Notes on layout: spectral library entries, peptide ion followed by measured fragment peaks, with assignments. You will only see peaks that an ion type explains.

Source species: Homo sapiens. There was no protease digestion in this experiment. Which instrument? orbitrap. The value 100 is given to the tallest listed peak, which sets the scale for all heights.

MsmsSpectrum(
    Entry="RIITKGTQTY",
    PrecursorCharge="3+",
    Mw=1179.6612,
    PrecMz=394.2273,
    ms2=[(84.081, 64.0, "imm. K-NH3"), (86.097, 100.0, "imm. L/I"), (101.071, 6.1, "imm. Q"), (136.075, 88.6, "imm. Y"), (182.081, 52.8, "y(1)"), (270.191, 21.9, "b(2)"), (283.130, 4.6, "y(2)"), (326.219, 3.8, "b(6)-H2O++"), (355.281, 10.8, "a(3)"), (376.744, 8.5, "b(7)-H2O++"), (383.275, 25.3, "b(3)"), (466.312, 14.0, "b(4)-H2O"), (484.324, 28.1, "b(4)"), (491.293, 5.2, "b(9)-H2O++"), (612.421, 11.6, "b(5)"), (770.490, 9.1, "b(7)")]
)
Probability: 0.99

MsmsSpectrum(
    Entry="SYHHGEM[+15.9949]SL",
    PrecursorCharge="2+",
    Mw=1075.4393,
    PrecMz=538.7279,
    ms2=[(84.045, 8.6, "imm. E-H2O"), (86.097, 63.8, "imm. L/I"), (110.071, 28.6, "imm. H"), (132.102, 30.3, "y(1)"), (136.075, 19.9, "imm. Y"), (201.123, 22.6, "y(2)-H2O"), (219.134, 38.0, "y(2)"), (223.107, 72.8, "a(2)"), (251.103, 8.0, "b(2)"), (370.151, 12.6, "b(3)-H2O"), (388.160, 24.1, "b(3)"), (473.180, 14.5, "b(8)++"), (497.223, 9.6, "a(4)"), (525.218, 17.6, "b(4)"), (582.238, 10.3, "b(5)"), (711.283, 100.0, "b(6)"), (762.354, 10.1, "y(7)-CH4SO"), (794.319, 30.8, "b(7)-CH4SO"), (858.320, 82.9, "b(7)"), (881.353, 19.5, "b(8)-CH4SO"), (927.343, 46.4, "b(8)-H2O")]
)
Probability: 0.99

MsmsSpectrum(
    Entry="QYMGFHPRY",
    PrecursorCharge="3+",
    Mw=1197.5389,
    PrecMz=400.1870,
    ms2=[(84.045, 12.5, "imm. Q-NH3"), (101.071, 4.1, "a(1)"), (104.053, 34.9, "imm. M"), (110.071, 71.9, "imm. H"), (120.081, 35.0, "imm. F"), (136.076, 62.1, "imm. Y"), (182.081, 6.8, "y(1)"), (254.160, 12.0, "internal-PR"), (274.118, 7.9, "b(2)-H2O"), (285.134, 3.0, "internal-FH"), (338.181, 5.1, "y(2)"), (342.156, 8.2, "internal-GFH"), (360.185, 2.8, "y(5)++"), (405.159, 2.7, "b(3)-H2O"), (406.146, 3.0, "b(3)-NH3"), (418.208, 6.1, "y(3)-NH3"), (435.234, 100.0, "y(3)"), (462.180, 15.4, "b(4)-H2O"), (572.293, 63.8, "y(4)"), (609.246, 14.2, "b(5)-H2O"), (719.357, 3.3, "y(5)"), (776.381, 48.9, "y(6)"), (907.416, 20.6, "y(7)"), (1017.467, 11.3, "b(8)")]
)
Probability: 0.99